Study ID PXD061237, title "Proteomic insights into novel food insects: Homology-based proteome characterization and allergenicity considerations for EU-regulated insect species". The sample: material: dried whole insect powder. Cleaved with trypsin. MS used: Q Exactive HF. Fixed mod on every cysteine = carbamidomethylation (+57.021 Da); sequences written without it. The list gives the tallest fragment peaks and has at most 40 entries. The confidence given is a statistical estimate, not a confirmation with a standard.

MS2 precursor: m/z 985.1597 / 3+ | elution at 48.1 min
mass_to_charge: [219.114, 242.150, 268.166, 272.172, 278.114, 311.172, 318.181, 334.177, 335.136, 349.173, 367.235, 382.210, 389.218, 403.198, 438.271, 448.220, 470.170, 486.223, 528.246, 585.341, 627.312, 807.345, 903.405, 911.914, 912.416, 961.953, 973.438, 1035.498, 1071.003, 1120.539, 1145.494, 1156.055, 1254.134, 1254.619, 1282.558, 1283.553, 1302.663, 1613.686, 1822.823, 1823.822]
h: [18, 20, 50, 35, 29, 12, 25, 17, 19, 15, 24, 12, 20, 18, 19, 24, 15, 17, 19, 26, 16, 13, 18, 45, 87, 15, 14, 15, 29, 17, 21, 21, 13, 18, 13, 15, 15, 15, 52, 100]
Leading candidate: IGYNPVAVAFVPISGWHGDNMLEHSDK [90%]
Modifications: none; Calculated monoisotopic mass: 2952.4229 Da; Mass error: +11.6 ppm; Bonds covered: 7 of 26; Precursor neutral mass: 2952.457 Da; Stretches of unproven order: I1-Y3, P5-V11, P12-W16, G18-D19, N20-H24, S25-K27
Fragment assignments: 242.150 internal-AVA, 268.166 internal-PVA, 311.172 internal-NPV, 318.181 internal-VAF, 334.177 b3, 335.136 internal-GYN, 349.173 y3, 367.235 internal-PVAV, 382.210 internal-NPVA, 389.218 internal-AVAF, 438.271 internal-PVAVA, 448.220 b4, 528.246 b5-NH3, 585.341 internal-PVAVAF, 627.312 b6-NH3, 903.405 y16-NH3 2+, 911.914 y16 2+, 912.416 y16 2+ isotope, 973.438 y8, 1145.494 y10, 1282.558 y11, 1283.553 y11 isotope, 1822.823 y16, 1823.822 y16 isotope